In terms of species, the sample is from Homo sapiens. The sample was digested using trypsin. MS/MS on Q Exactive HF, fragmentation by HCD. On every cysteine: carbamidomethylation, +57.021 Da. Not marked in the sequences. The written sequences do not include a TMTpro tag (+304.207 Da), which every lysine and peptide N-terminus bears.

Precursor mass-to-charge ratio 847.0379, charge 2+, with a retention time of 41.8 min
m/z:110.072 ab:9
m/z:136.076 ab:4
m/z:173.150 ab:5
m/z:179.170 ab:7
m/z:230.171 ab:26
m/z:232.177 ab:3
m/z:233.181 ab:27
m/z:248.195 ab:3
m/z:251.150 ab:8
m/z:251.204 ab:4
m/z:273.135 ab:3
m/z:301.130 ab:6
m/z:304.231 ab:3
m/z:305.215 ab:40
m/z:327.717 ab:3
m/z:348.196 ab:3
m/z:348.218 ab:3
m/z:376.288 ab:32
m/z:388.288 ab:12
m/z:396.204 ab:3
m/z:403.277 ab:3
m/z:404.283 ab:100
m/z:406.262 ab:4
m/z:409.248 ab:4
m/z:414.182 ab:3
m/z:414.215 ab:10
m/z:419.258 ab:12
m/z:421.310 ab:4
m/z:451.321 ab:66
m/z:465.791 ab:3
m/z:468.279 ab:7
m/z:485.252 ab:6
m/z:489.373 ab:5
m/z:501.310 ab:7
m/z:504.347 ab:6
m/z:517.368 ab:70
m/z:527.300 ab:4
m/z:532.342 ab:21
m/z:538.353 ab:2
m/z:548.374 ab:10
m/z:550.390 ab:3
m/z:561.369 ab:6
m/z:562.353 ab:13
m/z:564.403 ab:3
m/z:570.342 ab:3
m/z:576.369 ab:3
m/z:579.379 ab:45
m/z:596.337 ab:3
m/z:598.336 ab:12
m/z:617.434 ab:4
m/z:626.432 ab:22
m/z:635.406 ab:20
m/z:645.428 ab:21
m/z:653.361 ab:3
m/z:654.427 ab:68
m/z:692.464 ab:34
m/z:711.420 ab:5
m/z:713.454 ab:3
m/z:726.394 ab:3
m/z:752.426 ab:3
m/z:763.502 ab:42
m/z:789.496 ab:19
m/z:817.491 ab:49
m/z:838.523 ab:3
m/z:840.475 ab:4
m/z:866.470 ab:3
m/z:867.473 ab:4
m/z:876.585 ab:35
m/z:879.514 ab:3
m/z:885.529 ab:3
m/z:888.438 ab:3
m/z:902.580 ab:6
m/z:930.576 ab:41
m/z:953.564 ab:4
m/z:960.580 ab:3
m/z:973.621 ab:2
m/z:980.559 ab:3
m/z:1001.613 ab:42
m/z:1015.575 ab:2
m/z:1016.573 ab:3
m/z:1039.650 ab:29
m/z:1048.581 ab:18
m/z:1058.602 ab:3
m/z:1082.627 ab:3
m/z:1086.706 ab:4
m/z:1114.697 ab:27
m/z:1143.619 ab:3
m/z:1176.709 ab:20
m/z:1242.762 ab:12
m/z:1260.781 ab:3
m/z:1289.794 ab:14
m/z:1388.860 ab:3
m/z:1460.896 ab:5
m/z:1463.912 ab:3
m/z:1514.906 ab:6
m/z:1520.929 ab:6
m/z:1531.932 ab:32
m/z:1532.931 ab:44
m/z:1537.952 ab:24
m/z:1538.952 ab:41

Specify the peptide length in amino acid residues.
Length: 9 residues.

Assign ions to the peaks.
404.28 b1; 517.37 b2; 654.43 b3; 451.32 y1; 817.49 b4; 579.38 y2; 1001.61 b6; 763.50 y4; 930.58 b5; 305.22 whole tag; 876.59 y5; 692.46 y3; 376.29 a1; 1039.65 y6; 1114.70 b7; 626.43 a3; 1176.71 y7; 789.50 a4; 1289.79 y8; 562.35 y2-NH3; 1242.76 b8; 414.22 int(LHY); 110.07 imm(H); 251.15 int(LH); 501.31 b6++; 902.58 a5; 561.37 y2-H2O; 485.25 int(HYLA); 301.13 int(HY); 489.37 a2; 527.30 int(LHYL); 136.08 imm(Y); 409.25 b4++; 1086.71 a7; 838.52 precursor-NH3++; 465.79 b5++; 273.14 int(HY-CO); 973.62 a6

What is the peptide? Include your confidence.
1. VLHYLAIQK	0.99